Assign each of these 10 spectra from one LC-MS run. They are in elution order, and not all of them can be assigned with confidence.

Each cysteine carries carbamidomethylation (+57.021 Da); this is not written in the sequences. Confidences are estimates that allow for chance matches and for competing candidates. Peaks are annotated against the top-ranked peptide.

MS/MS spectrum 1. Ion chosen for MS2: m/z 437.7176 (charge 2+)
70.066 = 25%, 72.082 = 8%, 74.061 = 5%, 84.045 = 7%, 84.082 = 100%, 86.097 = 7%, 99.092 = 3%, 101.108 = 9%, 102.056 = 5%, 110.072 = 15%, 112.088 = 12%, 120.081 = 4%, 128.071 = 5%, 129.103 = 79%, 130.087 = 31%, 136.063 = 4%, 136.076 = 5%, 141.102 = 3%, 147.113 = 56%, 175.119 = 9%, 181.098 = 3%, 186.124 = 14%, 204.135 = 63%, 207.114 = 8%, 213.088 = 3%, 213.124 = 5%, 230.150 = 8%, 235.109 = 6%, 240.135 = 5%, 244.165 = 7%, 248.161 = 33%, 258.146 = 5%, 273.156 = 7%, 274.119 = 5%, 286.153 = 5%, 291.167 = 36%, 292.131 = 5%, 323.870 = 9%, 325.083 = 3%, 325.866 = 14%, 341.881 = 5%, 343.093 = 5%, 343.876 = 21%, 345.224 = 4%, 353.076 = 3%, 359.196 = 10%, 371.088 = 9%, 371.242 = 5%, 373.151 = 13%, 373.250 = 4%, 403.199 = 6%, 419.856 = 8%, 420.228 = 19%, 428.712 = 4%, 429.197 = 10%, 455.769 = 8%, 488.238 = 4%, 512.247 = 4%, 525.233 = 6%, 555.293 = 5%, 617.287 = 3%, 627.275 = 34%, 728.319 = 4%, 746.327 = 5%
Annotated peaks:
- 147.113: y1 +K
- 248.161: y2 +T
- 286.153: b2 +RE
- 512.247: b4 +PE
- 627.275: b5 +D
- 728.319: b6 +T
- 129.103: y1-H2O
- 130.087: y1-NH3
- 230.150: y2-H2O
- 428.712: parent-H2O++
- 70.066: Imm-P
- 74.061: Imm-T
- 84.045: Imm-E-H2O
- 84.082: Imm-K-NH3
- 101.108: Imm-K
- 102.056: Imm-E
- 112.088: Imm-R-NH3
Suggested sequence: REPEDTK, probability 50%; else anything else, probability 50%

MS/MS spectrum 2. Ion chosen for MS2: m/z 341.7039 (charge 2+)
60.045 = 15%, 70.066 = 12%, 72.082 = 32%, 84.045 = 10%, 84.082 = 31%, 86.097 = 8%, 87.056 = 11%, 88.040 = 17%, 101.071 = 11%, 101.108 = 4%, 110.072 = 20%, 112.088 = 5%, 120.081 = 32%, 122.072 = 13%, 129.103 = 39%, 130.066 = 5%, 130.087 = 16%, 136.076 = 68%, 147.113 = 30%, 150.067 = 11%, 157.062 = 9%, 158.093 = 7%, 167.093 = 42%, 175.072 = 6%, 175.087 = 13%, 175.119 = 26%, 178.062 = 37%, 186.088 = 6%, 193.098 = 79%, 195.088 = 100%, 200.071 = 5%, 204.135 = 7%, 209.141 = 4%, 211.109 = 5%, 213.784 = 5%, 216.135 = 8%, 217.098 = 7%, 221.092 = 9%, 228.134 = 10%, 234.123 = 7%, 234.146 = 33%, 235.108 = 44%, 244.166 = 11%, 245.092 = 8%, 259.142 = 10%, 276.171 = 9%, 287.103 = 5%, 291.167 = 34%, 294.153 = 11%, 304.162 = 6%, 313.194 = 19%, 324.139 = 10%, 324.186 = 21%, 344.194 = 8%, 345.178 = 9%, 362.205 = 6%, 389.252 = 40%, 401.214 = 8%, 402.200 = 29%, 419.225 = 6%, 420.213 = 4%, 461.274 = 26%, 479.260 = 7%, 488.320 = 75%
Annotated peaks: none made
Suggested sequence: unassigned

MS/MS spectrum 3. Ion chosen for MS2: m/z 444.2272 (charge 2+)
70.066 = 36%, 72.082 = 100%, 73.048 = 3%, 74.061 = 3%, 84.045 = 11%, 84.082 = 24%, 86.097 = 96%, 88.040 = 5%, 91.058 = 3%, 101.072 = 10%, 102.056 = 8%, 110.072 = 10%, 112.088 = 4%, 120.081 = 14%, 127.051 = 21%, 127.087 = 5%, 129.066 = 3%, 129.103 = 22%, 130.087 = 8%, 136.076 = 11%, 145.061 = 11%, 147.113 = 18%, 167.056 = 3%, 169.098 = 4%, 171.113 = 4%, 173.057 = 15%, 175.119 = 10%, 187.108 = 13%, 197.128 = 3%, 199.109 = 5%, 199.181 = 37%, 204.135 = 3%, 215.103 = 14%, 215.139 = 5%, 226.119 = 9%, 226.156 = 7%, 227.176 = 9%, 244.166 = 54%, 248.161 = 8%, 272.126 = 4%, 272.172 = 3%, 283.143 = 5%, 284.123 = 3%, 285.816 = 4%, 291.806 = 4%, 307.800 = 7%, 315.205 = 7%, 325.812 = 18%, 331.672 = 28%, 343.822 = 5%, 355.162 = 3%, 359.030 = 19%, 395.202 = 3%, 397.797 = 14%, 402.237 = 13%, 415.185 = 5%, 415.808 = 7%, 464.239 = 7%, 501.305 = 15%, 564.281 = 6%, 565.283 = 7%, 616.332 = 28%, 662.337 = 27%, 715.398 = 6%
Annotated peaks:
- 147.113: y1 +K
- 244.166: y2 +P
- 315.205: y3 +A
- 402.237: y4 +S
- 501.305: y5 +V
- 616.332: y6 +D
- 715.398: y7 +V
- 173.057: b2 +GD
- 272.126: b3 +V
- 129.103: y1-H2O
- 130.087: y1-NH3
- 226.156: y2-H2O
- 145.061: a2
- 70.066: Imm-P
- 72.082: Imm-V
- 84.082: Imm-K-NH3
- 88.040: Imm-D
Suggested sequence: GDVDVSAPK, probability 98%

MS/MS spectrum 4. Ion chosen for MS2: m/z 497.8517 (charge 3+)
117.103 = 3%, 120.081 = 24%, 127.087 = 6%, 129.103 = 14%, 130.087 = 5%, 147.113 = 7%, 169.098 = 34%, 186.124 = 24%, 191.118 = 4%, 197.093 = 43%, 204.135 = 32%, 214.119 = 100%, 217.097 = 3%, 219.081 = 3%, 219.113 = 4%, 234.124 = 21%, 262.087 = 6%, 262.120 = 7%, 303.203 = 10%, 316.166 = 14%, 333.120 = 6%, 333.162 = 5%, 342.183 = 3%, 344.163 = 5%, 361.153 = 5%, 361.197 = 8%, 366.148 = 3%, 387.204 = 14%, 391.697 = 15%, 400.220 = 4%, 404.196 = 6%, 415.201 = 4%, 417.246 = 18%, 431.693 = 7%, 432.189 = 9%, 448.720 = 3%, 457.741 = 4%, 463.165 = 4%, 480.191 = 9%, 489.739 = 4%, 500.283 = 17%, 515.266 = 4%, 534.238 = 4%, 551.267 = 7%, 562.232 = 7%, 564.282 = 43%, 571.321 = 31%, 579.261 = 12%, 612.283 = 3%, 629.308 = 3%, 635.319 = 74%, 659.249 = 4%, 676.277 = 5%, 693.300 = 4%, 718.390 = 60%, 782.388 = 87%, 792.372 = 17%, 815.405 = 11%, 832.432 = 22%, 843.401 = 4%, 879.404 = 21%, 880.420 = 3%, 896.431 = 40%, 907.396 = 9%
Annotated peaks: none made
Suggested sequence: no reliable match
Seems to contain ions of: VNFAM(ox)NVGK, charge 2, m/z 498.25; its peaks: y1 147.113, y2 204.135, b2 214.119, y3 303.203, y4 417.246, y5 564.282, b5 579.261, y6 635.319, b6 693.300, y7 782.388, b7 792.372, y8 896.431

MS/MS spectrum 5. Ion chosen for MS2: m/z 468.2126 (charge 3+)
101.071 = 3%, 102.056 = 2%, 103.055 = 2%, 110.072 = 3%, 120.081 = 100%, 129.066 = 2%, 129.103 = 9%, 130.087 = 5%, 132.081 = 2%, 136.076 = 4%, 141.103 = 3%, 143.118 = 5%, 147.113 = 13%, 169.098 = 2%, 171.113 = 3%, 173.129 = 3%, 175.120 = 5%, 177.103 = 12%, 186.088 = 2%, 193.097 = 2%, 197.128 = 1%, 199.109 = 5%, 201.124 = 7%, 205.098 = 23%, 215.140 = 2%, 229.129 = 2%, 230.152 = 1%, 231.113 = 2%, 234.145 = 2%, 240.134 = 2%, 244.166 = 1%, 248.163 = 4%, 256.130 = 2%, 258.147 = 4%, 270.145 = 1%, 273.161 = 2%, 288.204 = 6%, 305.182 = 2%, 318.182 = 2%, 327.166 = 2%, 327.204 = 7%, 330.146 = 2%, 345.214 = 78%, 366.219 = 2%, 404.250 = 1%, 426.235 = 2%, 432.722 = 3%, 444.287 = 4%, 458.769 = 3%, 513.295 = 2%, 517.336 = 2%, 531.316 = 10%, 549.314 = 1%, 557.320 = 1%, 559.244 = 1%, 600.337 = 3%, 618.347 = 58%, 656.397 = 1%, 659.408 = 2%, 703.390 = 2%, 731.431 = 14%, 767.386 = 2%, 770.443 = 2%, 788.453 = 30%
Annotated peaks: none made
Suggested sequence: unknown

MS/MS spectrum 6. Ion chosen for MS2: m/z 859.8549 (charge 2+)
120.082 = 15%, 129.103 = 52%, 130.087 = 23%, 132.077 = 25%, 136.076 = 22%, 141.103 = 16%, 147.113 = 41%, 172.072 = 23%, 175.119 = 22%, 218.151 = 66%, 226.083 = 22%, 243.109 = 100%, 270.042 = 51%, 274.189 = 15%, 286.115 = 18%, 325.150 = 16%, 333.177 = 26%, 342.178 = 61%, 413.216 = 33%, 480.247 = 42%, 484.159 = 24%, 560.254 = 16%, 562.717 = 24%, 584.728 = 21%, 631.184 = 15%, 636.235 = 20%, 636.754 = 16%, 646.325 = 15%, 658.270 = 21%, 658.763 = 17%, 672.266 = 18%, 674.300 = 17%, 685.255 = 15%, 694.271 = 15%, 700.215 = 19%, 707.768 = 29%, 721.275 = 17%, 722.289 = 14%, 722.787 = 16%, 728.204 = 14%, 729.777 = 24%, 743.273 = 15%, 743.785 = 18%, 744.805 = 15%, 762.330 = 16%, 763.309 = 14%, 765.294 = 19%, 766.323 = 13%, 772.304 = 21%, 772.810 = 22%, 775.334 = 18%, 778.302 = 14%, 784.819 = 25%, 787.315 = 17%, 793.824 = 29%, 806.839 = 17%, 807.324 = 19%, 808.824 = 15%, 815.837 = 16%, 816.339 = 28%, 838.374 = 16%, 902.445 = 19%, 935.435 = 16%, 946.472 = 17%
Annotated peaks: none made
Suggested sequence: no reliable match

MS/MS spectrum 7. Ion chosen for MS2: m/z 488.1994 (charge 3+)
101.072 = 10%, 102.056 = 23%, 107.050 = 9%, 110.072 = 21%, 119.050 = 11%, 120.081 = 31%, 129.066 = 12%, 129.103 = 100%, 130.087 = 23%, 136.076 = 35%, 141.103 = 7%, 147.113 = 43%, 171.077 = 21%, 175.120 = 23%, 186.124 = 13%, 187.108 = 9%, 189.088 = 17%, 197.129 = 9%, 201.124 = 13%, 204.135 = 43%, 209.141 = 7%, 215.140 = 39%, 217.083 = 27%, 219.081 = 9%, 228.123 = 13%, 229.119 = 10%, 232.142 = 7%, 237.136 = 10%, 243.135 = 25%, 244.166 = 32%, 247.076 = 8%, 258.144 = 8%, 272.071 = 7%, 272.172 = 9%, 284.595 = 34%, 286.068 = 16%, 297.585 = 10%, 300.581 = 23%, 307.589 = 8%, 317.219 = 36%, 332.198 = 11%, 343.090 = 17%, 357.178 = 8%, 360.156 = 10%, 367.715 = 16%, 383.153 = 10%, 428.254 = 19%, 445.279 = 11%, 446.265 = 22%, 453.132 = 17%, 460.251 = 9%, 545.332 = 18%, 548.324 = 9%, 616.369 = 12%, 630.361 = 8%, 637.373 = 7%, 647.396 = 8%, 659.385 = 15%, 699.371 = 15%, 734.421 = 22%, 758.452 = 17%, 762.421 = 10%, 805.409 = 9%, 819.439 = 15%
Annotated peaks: none made
Suggested sequence: none found

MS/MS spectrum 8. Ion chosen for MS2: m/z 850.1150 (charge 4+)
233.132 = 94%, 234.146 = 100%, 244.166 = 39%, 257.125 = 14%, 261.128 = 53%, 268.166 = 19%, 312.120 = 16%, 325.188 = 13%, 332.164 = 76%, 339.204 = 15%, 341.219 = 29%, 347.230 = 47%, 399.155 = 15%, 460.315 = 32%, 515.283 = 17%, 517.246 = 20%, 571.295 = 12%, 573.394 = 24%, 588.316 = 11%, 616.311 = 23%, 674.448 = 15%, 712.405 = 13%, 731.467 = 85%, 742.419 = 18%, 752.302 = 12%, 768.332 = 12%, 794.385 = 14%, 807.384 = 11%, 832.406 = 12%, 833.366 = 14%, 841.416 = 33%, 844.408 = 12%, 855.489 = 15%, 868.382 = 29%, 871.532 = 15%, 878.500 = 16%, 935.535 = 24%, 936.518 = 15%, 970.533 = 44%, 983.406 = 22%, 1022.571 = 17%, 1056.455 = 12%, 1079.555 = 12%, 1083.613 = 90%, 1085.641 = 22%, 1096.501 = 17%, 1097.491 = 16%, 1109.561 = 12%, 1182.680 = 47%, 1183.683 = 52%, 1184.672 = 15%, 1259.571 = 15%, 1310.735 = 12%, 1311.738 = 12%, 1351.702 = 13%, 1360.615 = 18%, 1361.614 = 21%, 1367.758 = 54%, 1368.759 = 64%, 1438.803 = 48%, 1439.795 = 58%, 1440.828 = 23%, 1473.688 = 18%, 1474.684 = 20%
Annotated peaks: none made
Suggested sequence: not identified
Seems to contain ions of: M(ox)IAGQVLDINLAAEPK, charge 2, m/z 849.96; its peaks: y2 244.166, b2 261.128, b3 332.164, y5 515.283, b5 517.246, b6 616.311, y8 855.489, y11 1182.680, y12 1310.735, y13 1367.758

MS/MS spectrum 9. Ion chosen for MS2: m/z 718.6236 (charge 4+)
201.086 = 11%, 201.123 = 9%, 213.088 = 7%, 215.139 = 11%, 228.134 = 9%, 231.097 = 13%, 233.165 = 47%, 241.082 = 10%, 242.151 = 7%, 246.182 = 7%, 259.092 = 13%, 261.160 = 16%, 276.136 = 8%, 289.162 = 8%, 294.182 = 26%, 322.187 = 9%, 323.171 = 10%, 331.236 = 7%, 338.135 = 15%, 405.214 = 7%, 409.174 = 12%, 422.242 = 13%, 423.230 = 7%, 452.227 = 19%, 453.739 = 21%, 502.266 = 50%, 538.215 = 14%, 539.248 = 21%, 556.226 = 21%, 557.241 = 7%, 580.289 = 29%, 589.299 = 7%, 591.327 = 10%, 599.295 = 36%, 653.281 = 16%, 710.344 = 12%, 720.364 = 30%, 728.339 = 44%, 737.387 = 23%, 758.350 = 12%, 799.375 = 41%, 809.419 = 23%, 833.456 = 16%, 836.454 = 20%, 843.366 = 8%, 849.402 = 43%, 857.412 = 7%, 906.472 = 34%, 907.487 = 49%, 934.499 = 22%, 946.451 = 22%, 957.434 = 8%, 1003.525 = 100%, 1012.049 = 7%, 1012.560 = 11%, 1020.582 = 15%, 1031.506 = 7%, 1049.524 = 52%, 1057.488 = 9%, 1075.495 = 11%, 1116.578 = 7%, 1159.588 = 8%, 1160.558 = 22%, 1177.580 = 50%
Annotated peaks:
- 246.182: y2 +VK
- 809.419: y7
- 405.214: y7++
- 906.472: y8 +P
- 453.739: y8++
- 1003.525: y9 +P
- 502.266: y9++
- 1012.049: y19++
- 556.226: b5
- 653.281: b6 +P
- 849.402: b8 +PV
- 946.451: b9 +P
- 338.135: b3-H2O
- 409.174: b4-H2O
- 538.215: b5-H2O
- 294.182: int(PPV)
- 323.171: int(PPQ)
- 422.242: int(VPPQ)
- 1012.560: y19++ 13C
Suggested sequence: EPEAEPPVPPQVSVEVALPPPAEHEVK, probability 90%
Another precursor seems to contribute: FLQDTIEEMALK, charge 2, m/z 719.37; its peaks: b2 261.160, y3 331.236, y6 720.364, y8 934.499, y9 1049.524, y10 1177.580

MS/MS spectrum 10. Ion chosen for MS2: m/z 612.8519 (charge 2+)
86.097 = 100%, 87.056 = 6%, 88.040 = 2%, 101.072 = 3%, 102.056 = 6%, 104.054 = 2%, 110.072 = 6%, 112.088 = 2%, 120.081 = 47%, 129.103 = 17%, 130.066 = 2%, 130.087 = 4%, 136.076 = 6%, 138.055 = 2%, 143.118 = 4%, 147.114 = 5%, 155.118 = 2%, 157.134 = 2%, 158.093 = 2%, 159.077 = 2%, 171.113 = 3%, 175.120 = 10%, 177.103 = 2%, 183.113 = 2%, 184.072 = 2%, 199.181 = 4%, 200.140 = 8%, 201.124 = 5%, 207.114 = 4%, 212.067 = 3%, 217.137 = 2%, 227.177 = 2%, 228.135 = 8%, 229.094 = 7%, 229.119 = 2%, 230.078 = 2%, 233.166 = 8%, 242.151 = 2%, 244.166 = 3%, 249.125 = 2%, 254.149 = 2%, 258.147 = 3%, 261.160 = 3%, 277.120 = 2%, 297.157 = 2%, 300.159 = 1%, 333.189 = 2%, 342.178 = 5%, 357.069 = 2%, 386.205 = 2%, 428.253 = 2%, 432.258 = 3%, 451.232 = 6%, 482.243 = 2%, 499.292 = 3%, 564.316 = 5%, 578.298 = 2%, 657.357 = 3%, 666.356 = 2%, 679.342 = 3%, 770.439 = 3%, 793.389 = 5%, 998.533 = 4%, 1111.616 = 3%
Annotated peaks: none made
Suggested sequence: not identified

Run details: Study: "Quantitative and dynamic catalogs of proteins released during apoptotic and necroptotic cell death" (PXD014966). The sample analysed here came from Homo sapiens. The sample: time: 7 h; method: label-free. Enzyme: trypsin. Frag. method: HCD.